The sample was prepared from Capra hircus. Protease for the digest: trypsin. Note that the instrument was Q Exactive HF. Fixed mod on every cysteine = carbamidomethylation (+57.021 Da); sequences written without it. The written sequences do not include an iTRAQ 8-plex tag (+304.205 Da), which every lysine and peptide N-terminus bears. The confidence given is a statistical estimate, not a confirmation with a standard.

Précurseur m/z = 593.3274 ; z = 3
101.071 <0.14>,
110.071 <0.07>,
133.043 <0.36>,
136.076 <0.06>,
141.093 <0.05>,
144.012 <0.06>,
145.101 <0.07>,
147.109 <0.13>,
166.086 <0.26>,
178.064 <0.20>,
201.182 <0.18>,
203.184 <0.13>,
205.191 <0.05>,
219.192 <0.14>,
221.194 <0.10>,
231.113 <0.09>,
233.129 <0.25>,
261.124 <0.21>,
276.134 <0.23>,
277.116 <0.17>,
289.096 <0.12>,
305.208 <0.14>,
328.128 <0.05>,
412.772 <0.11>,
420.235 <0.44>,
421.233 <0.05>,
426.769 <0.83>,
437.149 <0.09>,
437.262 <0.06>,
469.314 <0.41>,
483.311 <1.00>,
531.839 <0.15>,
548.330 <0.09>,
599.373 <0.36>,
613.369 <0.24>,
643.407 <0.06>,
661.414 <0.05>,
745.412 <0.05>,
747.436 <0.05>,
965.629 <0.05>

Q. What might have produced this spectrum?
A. DKLPYVCQF
Estimated confidence: almost certain, 99%
Competing matches: -

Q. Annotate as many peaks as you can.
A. 166.086 is y1 +F | 420.235 is b1 +D | 426.769 is b2++ +K | 965.629 is b3 +L | 483.311 is b3++ | 531.839 is b4++ +P | 613.369 is b5++ +Y | 276.134 is y2-H2O | 277.116 is y2-NH3 | 437.149 is y3-NH3 | 233.129 is internal PY-CO | 261.124 is internal PY | 289.096 is internal CQ | 101.071 is Q immonium | 133.043 is C(cam) immonium | 136.076 is Y immonium | 305.208 is whole tag

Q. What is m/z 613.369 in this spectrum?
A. That peak, m/z 613.369, is b5++: the first 5 residues (DKLPY), charge 2+.

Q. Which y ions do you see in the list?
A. y1.

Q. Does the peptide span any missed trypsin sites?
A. 1, on the C-terminal side of K2.

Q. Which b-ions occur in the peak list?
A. b1, b2, b3, b4 and b5.